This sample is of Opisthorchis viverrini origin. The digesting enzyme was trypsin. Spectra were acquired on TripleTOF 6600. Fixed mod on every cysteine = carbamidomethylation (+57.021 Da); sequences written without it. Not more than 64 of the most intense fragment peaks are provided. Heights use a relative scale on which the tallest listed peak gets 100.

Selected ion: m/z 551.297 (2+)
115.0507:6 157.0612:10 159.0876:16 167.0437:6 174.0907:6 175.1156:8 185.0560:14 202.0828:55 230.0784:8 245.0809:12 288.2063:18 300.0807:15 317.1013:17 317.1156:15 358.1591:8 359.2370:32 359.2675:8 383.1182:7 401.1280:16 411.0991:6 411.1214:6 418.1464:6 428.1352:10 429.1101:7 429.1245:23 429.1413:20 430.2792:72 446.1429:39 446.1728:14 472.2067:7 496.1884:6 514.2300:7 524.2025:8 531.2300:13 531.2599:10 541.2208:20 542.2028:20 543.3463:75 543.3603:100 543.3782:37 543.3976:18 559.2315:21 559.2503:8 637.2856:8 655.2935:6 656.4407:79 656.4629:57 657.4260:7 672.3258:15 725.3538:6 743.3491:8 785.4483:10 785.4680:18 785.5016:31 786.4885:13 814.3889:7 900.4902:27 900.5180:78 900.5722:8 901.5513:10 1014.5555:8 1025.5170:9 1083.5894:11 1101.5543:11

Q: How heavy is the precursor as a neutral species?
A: Neutral mass: 1100.579 Da; formula: (m/z − 1.00728) × 2.

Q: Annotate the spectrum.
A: a2 174.0907, y1 175.1156, b2-NH3 185.0560, b2 202.0828, ND internal 230.0784, DE internal 245.0809, y2 288.2063, b3-NH3 300.0807, b3 317.1156, DEI internal 358.1591, y3 359.2370, b4-H2O 428.1352, b4-NH3 429.1245, y4 430.2792, b4 446.1429, NDEI internal 472.2067, b5-H2O 541.2208, b5-NH3 542.2028, y5 543.3603, b5 559.2315, b6-NH3 655.2935, y6 656.4407, b6 672.3258, b7-H2O 725.3538, b7 743.3491, y7 785.5016, b8 814.3889, y8 900.5180, y9 1014.5555

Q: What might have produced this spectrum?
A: SNDEILAAIR (confidence 0.99)

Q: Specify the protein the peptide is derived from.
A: BRO1 domain-containing protein (T265_08792, A0A074ZIZ3), residues 756 to 765 (shared; other genes: 2).

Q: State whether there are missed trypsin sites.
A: No missed sites.

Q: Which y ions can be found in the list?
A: y1, y2, y3, y4, y5, y6, y7, y8 and y9.

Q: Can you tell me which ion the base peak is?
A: Peak m/z 543.3603 -> y5: the last 5 residues (LAAIR), charge 1+.